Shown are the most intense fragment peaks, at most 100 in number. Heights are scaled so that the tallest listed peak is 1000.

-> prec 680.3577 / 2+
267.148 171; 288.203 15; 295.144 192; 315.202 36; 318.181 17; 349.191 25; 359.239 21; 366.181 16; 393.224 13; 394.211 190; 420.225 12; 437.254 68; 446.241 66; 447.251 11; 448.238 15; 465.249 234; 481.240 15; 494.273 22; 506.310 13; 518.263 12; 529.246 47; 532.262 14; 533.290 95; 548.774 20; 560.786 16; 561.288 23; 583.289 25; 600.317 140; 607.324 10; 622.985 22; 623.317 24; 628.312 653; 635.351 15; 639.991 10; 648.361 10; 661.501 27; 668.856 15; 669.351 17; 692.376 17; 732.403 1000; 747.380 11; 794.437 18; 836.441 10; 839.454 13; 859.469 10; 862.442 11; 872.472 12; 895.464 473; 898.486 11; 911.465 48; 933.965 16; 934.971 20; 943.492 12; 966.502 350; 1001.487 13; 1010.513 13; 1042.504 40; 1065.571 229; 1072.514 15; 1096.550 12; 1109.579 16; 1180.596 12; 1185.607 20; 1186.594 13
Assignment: FFVAYPEFALR [0.99]
Calculated mass: 1358.7023 Da | Mass error: -1.1 ppm | Cleavages seen: 9 of 10 | Order taken from the database: none
Peak annotations: [(732.40, "y6"), (628.31, "b5"), (895.46, "y7"), (966.50, "y8"), (465.25, "b4"), (1065.57, "y9"), (295.14, "b2"), (394.21, "b3"), (267.15, "a2"), (600.32, "a5"), (533.29, "y9²⁺"), (437.25, "a4"), (359.24, "y3"), (1185.61, "b10"), (318.18, "y5²⁺"), (1072.51, "b9"), (635.35, "y5"), (288.20, "y2"), (448.24, "y7²⁺"), (506.31, "y4")]

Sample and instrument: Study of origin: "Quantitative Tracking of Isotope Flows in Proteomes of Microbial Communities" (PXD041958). Sample details: organism: acid mine drainage microbial community; material: biofilm; time: time point 0; setting: laboratory bioreactor, 40 °C, aerobic. The peptides come from proteins digested with trypsin. Fragmentation by CID; spectra measured on LTQ Orbitrap Velos.